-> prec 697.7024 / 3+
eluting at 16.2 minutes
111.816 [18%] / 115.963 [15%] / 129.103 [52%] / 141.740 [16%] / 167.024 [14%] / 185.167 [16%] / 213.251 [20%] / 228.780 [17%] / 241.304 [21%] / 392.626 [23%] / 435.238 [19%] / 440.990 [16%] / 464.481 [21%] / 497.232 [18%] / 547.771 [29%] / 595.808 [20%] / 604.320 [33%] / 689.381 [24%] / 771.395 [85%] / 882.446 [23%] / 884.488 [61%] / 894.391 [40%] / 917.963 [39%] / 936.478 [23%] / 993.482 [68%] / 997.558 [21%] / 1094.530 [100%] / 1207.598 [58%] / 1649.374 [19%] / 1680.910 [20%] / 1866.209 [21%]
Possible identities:
- KQAETGGVILTGSGNDKPYR, strong, 90%
Mods: none
Chemical formula: C89H147N27O31
Mass error: +4.7 ppm
Matched intensity: 54%
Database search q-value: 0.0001
Protein: glutamate synthase (NADPH) (SAMN02745219_02639, A0A1M6JKX7)
Residues: 89-108
Residues the ladder does not order: K1-Q2, E4-V8, G12-K17, P18-R20
Fragment annotation:
111.816 [18%] "unassigned" / 115.963 [15%] "unassigned" / 129.103 [52%] "unassigned" / 141.740 [16%] "unassigned" / 167.024 [14%] "unassigned" / 185.167 [16%] "unassigned" / 213.251 [20%] "unassigned" / 228.780 [17%] "unassigned" / 241.304 [21%] "unassigned" / 392.626 [23%] "unassigned" / 435.238 [19%] "y3" / 440.990 [16%] "unassigned" / 464.481 [21%] "unassigned" / 497.232 [18%] "y9^2+" / 547.771 [29%] "y10^2+" / 595.808 [20%] "unassigned" / 604.320 [33%] "unassigned" / 689.381 [24%] "unassigned" / 771.395 [85%] "b8" / 882.446 [23%] "y17^2+" / 884.488 [61%] "b9" / 894.391 [40%] "unassigned" / 917.963 [39%] "y18^2+" / 936.478 [23%] "unassigned" / 993.482 [68%] "y9" / 997.558 [21%] "b10" / 1094.530 [100%] "y10" / 1207.598 [58%] "y11" / 1649.374 [19%] "unassigned" / 1680.910 [20%] "unassigned" / 1866.209 [21%] "unassigned"

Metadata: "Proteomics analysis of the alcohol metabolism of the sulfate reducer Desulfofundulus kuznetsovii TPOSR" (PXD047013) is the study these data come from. The biological material was derived from Desulfofundulus sp. TPOSR. The sample: strain: TPOSR (DSM 110707); genome: GCF_011393055.1; material: cells; treatment: lactate (20 mM) as electron donor; time: mid-exponential phase. Protein cleavage by trypsin. The fragmentation method was HCD, and the measurements were made on Orbitrap Exploris 480.